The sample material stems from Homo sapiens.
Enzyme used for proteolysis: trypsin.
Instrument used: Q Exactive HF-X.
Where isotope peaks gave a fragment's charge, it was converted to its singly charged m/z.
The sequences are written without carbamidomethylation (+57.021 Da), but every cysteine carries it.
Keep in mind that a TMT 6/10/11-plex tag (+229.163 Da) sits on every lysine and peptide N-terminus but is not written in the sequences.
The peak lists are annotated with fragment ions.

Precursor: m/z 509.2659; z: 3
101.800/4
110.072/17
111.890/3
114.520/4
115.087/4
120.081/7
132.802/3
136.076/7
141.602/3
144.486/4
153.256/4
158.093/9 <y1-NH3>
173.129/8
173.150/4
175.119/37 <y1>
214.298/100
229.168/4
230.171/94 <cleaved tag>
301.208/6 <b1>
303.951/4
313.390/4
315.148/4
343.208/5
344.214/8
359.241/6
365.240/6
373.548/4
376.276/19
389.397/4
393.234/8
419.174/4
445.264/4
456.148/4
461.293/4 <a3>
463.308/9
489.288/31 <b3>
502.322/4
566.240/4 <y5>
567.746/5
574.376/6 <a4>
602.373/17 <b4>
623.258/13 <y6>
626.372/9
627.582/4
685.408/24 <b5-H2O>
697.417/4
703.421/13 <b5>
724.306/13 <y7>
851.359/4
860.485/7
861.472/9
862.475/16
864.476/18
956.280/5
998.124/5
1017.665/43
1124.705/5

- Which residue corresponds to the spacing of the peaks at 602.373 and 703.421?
  Peak-to-peak difference 101.048; matches threonine (T), residue mass 101.048.

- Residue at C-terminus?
  R, arginine.

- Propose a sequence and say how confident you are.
  - ATSITVTGSGSCR - 0.99

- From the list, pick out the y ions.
  y1, y5, y6 and y7.